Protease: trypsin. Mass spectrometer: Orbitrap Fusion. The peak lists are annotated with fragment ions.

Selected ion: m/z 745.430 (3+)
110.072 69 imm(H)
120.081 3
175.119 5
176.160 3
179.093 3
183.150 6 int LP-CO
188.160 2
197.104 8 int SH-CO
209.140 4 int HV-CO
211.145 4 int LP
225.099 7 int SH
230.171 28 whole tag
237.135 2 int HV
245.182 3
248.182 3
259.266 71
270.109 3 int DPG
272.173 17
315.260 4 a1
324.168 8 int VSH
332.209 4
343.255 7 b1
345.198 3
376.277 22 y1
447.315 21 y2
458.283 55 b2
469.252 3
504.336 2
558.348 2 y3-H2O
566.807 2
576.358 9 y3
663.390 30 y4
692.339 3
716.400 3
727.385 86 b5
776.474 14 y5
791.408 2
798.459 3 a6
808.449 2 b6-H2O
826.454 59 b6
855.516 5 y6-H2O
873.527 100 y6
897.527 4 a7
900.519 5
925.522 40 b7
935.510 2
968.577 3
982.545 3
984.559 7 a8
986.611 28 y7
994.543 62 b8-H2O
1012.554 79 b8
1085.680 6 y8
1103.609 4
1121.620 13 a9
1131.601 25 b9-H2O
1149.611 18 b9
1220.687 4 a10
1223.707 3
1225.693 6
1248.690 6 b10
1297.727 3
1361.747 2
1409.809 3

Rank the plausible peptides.
[TMT6plex]-IDPGDVVSHVLPLSEAK[TMT6plex]
Certainty: 99%

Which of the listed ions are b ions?
b1, b2, b5, b6, b7, b8, b9 and b10.

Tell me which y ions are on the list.
y1, y2, y3, y4, y5, y6, y7 and y8.